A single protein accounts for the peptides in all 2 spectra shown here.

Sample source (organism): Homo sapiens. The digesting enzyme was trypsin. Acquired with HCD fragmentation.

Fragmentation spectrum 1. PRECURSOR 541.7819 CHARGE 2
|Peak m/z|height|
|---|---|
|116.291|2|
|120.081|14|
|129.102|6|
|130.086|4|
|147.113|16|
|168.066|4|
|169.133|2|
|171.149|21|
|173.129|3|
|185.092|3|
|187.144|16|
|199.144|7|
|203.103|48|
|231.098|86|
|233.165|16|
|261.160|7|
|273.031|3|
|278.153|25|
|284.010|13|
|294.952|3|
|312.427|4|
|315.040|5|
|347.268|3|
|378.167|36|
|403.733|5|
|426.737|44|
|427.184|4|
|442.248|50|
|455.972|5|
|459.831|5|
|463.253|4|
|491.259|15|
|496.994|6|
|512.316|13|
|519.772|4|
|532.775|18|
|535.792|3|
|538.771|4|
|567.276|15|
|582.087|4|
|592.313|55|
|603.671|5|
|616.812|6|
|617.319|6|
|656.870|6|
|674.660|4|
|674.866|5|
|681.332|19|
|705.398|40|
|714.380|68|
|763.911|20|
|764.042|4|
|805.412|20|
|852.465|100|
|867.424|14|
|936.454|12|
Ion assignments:
147.113	y1 +K
278.153	y2 +M
592.313	y5 +GKE
705.398	y6 +L
852.465	y7 +F
426.737	y7++
231.098	b2 +TE
378.167	b3 +F
805.412	b7
936.454	b8 +M
129.102	y1-H2O
130.086	y1-NH3
203.103	a2
532.775	p-H2O++
233.165	internal FL-CO
261.160	internal FL
120.081	imm F
Assignment: TEFLGKEMK
Confidence: near certain, 98%

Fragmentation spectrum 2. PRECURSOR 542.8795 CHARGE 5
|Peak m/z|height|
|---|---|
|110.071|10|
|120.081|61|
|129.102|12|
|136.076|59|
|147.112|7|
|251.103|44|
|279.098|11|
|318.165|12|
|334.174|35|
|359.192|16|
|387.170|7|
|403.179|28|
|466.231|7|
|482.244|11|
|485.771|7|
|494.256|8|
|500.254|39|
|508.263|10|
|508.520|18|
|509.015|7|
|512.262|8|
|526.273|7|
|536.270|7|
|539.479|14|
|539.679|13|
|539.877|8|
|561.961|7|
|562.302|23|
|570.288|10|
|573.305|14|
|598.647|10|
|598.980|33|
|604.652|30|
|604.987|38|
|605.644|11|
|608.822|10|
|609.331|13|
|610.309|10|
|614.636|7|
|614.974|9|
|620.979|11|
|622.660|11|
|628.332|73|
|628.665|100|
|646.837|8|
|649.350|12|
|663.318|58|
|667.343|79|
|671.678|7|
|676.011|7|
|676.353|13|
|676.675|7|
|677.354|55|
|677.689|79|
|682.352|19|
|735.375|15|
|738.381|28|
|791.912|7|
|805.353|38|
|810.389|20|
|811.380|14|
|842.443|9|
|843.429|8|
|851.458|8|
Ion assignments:
147.112	y1 +K
359.192	y3 +PD
570.288	y5 +PN
667.343	y6 +P
334.174	y6++
738.381	y7 +A
851.458	y8 +L
610.309	y12++
735.375	y14++ +HI
791.912	y15++ +L
842.443	y16++ +T
561.961	y16+++
604.652	y17+++ +Q
628.332	y18+++ +A
677.354	y19+++ +F
129.102	y1-H2O
387.170	b3-H2O
500.254	b4-H2O
663.318	b5-H2O
810.389	b6-H2O
811.380	b6-NH3
539.479	p-NH3^5
110.071	imm H
120.081	imm F
136.076	imm Y
539.679	p-NH3^5 13C
539.877	p-NH3^5 13C2
604.987	y17+++ 13C
628.665	y18+++ 13C
677.689	y19+++ 13C
Assignment: EM(ox)KLYFAQTLHIGSSHLAPPNPDK
Confidence: near certain, 99%

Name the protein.
Calcipressin-1 (RCAN1, P53805).

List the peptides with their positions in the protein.
TEFLGKEMK (129-137), EMKLYFAQTLHIGSSHLAPPNPDK (135-158).

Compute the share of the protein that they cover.
The sequence coverage is 30 of 252 residues, equal to 12%.